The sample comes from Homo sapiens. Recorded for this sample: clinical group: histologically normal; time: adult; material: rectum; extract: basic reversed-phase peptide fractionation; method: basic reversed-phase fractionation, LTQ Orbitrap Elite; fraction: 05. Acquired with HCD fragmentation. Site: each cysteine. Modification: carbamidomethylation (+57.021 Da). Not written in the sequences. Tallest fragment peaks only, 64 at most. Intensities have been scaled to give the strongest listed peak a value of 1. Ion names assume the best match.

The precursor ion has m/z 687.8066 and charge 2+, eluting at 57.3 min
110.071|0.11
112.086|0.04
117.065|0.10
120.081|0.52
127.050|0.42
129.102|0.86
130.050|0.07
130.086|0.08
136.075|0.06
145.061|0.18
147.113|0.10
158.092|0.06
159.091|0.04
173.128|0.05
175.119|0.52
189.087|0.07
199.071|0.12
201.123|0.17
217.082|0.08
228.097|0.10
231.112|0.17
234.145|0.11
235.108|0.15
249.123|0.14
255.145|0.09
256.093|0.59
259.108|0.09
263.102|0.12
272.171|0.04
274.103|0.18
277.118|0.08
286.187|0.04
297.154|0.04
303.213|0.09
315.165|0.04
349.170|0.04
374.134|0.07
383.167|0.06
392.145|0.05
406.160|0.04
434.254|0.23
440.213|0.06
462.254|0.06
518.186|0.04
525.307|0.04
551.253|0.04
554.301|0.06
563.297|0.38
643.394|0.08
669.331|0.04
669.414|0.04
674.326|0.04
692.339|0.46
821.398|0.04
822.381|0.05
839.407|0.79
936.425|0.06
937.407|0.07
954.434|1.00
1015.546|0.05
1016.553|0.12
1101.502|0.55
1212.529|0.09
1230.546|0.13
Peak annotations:
- 175.119: y1 +R
- 303.213: y2 +K
- 434.254: y3 +M
- 563.297: y4 +E
- 692.339: y5 +E
- 839.407: y6 +F
- 954.434: y7 +D
- 1101.502: y8 +F
- 551.253: y8²⁺
- 1230.546: y9 +E
- 145.061: b2 +GS
- 274.103: b3 +E
- 158.092: y1-NH3
- 286.187: y2-NH3
- 674.326: y5-H2O
- 821.398: y6-H2O
- 822.381: y6-NH3
- 936.425: y7-H2O
- 937.407: y7-NH3
- 1212.529: y9-H2O
- 127.050: b2-H2O
- 256.093: b3-H2O
- 518.186: b5-H2O
- 117.065: a2
- 189.087: SE-CO internal
- 199.071: SE-H2O internal
- 217.082: SE internal
- 235.108: FD-CO internal
- 249.123: EF-CO internal
- 259.108: EF-H2O internal
- 263.102: FD internal
- 277.118: EF internal
- 374.134: EFD-H2O internal
- 392.145: EFD internal
- 406.160: FEE internal
- 112.086: R-NH3 immonium
- 120.081: F immonium
Ranked matches:
- GSEFDFEEMKR: firm, 99%
Modifications: none
Mass error: +4.7 ppm
Bonds covered: 9 of 10
Observed mass: 1373.599 Da
Order taken from the database: G1-S2